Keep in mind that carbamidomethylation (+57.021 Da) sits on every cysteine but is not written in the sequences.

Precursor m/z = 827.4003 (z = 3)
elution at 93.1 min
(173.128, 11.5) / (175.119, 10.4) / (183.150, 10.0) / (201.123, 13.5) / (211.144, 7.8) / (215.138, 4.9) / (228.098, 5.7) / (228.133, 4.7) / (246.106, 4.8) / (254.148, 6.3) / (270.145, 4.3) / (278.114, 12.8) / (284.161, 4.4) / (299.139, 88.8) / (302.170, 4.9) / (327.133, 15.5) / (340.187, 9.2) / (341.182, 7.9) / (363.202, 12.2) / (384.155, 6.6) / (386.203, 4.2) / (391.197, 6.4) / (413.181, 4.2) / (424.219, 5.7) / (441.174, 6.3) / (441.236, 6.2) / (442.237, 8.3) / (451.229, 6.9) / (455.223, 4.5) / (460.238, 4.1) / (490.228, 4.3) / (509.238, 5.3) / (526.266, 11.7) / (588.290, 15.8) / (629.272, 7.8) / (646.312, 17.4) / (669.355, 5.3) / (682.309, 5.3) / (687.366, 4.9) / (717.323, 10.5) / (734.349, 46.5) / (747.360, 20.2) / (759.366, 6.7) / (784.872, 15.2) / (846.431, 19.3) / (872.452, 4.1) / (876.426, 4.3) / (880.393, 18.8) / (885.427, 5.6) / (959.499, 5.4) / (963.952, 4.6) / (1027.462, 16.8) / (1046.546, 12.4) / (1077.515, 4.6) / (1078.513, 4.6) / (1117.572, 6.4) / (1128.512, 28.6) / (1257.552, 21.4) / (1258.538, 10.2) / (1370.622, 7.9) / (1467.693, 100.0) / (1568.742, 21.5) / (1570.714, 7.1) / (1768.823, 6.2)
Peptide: YYGGLSASLTPLETFYEHFER, very high
Error: +3.8 ppm
Intensity explained: 73%
Assigned peaks: {"175.119": "y1", "451.229": "y3", "588.290": "y4", "717.323": "y5", "880.393": "y6", "1027.462": "y7", "1128.512": "y8", "1257.552": "y9", "629.272": "y9 2+", "1370.622": "y10", "1467.693": "y11", "734.349": "y11 2+", "1568.742": "y12", "784.872": "y12 2+", "1768.823": "y14", "963.952": "y16 2+", "1077.515": "y19 2+", "327.133": "b2", "384.155": "b3", "441.174": "b4", "876.426": "y14-NH3 2+", "299.139": "a2", "413.181": "a4", "173.128": "LS-CO internal", "183.150": "PL-CO internal", "201.123": "LS internal", "211.144": "PL internal", "215.138": "LT internal", "228.098": "SAS-H2O internal", "228.133": "GGL internal", "246.106": "SAS internal", "278.114": "YGG internal", "284.161": "SLT-H2O internal", "302.170": "SLT internal", "340.187": "PLE internal", "391.197": "YGGL internal", "441.236": "TPLE internal"}

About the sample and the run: Protein digestion was performed with trypsin. Spectra from Q Exactive HF-X, fragmentation method HCD.